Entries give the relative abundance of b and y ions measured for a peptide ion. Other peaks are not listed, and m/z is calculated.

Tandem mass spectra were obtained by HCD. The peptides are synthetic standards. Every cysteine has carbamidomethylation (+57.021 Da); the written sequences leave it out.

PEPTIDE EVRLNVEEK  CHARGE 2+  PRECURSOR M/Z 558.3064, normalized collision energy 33
147.113 : 43 y1
229.118 : 3 b2
276.155 : 37 y2
306.677 : 3 b5++
356.211 : 2 b6++
385.219 : 6 b3
405.198 : 7 y3
444.251 : 2 y7++
493.785 : 29 y8++
498.303 : 3 b4
504.266 : 5 y4
612.346 : 34 b5
618.309 : 3 y5
711.415 : 48 b6
731.393 : 5 y6
840.457 : 100 b7
887.495 : 3 y7
969.500 : 45 b8

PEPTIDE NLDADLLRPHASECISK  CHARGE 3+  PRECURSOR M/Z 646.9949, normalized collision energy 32
147.113 : 3 y1
228.134 : 17 b2
234.145 : 8 y2
343.161 : 5 b3
347.229 : 2 y3
507.260 : 4 y4
514.745 : 2 y9++
592.796 : 5 y10++
636.302 : 3 y5
649.338 : 9 y11++
705.880 : 17 y12++
716.863 : 1 b13++
723.334 : 4 y6
763.393 : 18 y13++
794.371 : 4 y7
796.878 : 2 b14++
798.912 : 35 y14++
856.425 : 100 y15++
912.967 : 6 y16++
1028.483 : 5 y9

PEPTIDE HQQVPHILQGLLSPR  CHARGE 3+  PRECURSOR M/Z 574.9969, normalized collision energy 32
175.119 : 2 y1
266.125 : 10 b2
272.172 : 4 y2
295.656 : 1 b5++
359.204 : 6 y3
364.185 : 100 b6++
394.183 : 4 b3
420.727 : 30 b7++
472.288 : 8 y4
477.269 : 13 b8++
493.252 : 20 b4
541.299 : 7 b9++
567.343 : 4 y10++
569.809 : 7 b10++
585.372 : 5 y5
590.305 : 9 b5
615.870 : 15 y11++
626.352 : 2 b11++
642.393 : 35 y6
665.404 : 2 y12++
727.363 : 19 b6
770.452 : 38 y7
793.462 : 3 y14++
840.448 : 2 b7
883.536 : 47 y8
996.620 : 13 y9
1133.679 : 2 y10
1230.732 : 7 y11

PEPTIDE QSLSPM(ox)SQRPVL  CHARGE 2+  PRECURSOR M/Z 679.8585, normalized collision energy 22
132.102 : 1 y1
216.098 : 19 b2
328.223 : 26 y3
329.182 : 20 b3
416.214 : 35 b4
472.255 : 86 y8++
484.324 : 19 y4
515.771 : 28 y9++
564.777 : 2 b10++
572.313 : 12 y10++
612.383 : 6 y5
614.311 : 25 b11++
615.829 : 7 y11++
660.302 : 4 b6
699.415 : 19 y6
747.334 : 2 b7
846.450 : 5 y7
875.393 : 4 b8
943.503 : 100 y8
1030.535 : 47 y9
1143.619 : 18 y10
1230.651 : 3 y11

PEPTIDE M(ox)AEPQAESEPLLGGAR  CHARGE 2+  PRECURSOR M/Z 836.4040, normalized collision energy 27
175.119 : 2 y1
219.080 : 43 b2
303.178 : 2 y3
348.122 : 57 b3
360.199 : 14 y4
473.283 : 5 y5
573.234 : 4 b5
614.320 : 1 y12++
644.271 : 7 b6
662.846 : 100 y13++
683.420 : 30 y7
727.368 : 4 y14++
773.313 : 6 b7
812.462 : 8 y8
860.345 : 1 b8
899.495 : 22 y9
989.388 : 4 b9
1028.537 : 18 y10
1099.574 : 21 y11
1227.633 : 3 y12
1312.609 : 2 b12
1324.686 : 80 y13
1453.728 : 3 y14

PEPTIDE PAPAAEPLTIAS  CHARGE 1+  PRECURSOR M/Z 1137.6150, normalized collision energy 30
169.097 : 23 b2
266.150 : 8 b3
337.187 : 21 b4
391.219 : 4 y4
408.224 : 32 b5
537.267 : 100 b6
601.356 : 54 y6
634.320 : 9 b7
730.398 : 4 y7
747.404 : 18 b8
848.451 : 21 b9
961.535 : 13 b10
969.525 : 21 y10
1032.572 : 8 b11

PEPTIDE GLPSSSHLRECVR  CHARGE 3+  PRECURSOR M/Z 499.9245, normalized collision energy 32
171.113 : 6 b2
175.119 : 5 y1
416.727 : 1 y6++
434.218 : 1 y3
485.256 : 2 y7++
528.772 : 5 y8++
572.288 : 30 y9++
615.804 : 87 y10++
664.330 : 100 y11++

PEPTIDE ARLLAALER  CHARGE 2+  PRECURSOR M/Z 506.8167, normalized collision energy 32
175.119 : 100 y1
228.146 : 23 b2
298.698 : 2 b6++
304.162 : 5 y2
341.230 : 4 b3
355.240 : 1 b7++
417.246 : 8 y3
454.314 : 5 b4
471.298 : 7 y8++
488.283 : 20 y4
525.351 : 11 b5
559.320 : 47 y5
596.388 : 37 b6
672.404 : 45 y6
709.472 : 41 b7
785.488 : 79 y7
838.515 : 71 b8

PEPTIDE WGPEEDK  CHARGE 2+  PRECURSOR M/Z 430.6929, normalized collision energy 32
147.113 : 24 y1
244.108 : 6 b2
262.140 : 36 y2
309.142 : 20 y5++
391.182 : 20 y3
520.225 : 11 y4
617.278 : 53 y5
674.299 : 100 y6